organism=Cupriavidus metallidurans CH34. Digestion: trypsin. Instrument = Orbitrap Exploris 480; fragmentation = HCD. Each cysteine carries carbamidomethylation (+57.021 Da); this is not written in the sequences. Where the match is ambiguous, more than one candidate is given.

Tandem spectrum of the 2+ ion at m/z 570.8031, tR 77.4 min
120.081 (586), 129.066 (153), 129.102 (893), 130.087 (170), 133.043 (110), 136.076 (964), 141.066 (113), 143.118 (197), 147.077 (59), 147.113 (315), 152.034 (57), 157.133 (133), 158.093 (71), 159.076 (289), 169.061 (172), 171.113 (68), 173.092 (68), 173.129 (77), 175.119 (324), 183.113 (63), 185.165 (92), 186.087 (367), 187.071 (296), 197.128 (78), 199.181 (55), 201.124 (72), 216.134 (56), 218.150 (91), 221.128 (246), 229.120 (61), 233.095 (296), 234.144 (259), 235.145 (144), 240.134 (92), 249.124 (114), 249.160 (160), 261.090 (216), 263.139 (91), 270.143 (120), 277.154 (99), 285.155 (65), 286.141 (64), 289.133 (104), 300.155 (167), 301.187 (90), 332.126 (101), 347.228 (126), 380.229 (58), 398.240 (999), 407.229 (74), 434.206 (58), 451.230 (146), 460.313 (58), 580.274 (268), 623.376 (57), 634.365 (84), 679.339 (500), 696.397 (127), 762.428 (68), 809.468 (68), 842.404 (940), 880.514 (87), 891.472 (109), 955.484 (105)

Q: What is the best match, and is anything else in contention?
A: MEALTTYLAK - 99%

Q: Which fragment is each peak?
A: 136.08 imm Y | 129.10 y1-H2O | 147.11 y1 | 233.10 a2 | 261.09 b2 | 130.09 y1-NH3 | 696.40 y6 | 332.13 b3 | 218.15 y2 | 880.51 y8 | 201.12 y2-NH3
Likely also present: DAIYVEFER (2+), giving 175.12 y1 | 187.07 b2 | 300.16 b3 | 451.23 y3 | 580.27 y4 | 679.34 y5 | 842.40 y6 | 955.48 y7